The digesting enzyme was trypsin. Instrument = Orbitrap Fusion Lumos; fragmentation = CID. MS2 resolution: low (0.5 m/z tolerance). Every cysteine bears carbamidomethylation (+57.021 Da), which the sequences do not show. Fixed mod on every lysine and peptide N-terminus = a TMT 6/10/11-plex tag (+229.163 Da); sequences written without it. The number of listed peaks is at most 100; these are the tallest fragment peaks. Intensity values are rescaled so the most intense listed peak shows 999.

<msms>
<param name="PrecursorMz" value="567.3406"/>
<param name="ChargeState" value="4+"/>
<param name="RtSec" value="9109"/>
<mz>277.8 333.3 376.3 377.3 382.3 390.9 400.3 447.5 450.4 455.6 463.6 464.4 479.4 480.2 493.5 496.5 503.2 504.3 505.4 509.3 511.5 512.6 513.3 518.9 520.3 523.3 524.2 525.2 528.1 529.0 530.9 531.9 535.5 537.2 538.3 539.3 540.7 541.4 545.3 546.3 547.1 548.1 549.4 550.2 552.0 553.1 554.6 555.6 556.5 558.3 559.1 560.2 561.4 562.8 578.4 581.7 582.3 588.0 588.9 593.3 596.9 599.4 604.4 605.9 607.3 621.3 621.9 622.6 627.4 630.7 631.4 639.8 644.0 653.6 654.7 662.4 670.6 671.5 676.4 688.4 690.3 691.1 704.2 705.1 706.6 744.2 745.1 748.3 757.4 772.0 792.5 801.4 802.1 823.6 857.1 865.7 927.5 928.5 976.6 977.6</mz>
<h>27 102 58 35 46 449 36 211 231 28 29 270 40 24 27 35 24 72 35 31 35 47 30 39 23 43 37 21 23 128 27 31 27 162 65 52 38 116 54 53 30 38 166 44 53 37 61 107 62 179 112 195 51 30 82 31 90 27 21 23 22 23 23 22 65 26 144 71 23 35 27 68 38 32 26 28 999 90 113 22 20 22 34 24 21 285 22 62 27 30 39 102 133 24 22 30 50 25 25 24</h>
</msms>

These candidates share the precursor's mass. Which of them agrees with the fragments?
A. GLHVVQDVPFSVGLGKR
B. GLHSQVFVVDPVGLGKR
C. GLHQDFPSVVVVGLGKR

GLHQDFPSVVVVGLGKR, listed as C.

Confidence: 0.99
Labelled peaks: b4^2 = 333.3, b5^2 = 390.9, b2 = 400.3, y11^3 = 447.5, b6^2 = 464.4, y8^2 = 529.0, b3 = 537.2, b3 iso1 = 538.3, y9^2 = 578.4, y10^2 = 621.9, y11^2 = 670.6, y12^2 = 744.2, y13^2 = 801.4, b6 = 927.5, b6 iso1 = 928.5